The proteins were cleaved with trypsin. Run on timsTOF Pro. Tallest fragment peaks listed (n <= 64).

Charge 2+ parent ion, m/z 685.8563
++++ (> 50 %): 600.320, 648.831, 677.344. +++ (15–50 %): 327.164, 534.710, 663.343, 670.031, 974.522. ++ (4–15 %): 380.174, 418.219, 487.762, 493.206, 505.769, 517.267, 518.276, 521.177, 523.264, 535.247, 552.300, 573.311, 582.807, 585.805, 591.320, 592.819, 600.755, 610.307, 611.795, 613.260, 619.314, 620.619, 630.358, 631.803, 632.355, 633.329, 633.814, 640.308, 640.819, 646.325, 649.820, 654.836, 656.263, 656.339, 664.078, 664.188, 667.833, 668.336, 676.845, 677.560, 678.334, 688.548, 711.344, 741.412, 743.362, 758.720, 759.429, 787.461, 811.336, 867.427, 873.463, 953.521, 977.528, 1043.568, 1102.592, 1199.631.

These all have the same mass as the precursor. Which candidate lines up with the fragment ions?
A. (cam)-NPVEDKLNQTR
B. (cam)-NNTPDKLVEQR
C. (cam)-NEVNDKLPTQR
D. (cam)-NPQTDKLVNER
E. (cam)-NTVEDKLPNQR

The answer is D, (cam)-NPQTDKLVNER.

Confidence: 85%
Marked peaks:
m/z 517.267: y4
m/z 630.358: y5
m/z 873.463: y7
m/z 974.522: y8
m/z 487.762: y8^2
m/z 1102.592: y9
m/z 1199.631: y10
m/z 600.320: y10^2
m/z 613.260: b5
m/z 953.521: b8
m/z 741.412: y6-NH3
m/z 591.320: y10-H2O^2
m/z 676.845: parent-H2O^2
m/z 677.344: parent-NH3^2
m/z 327.164: internal-PQT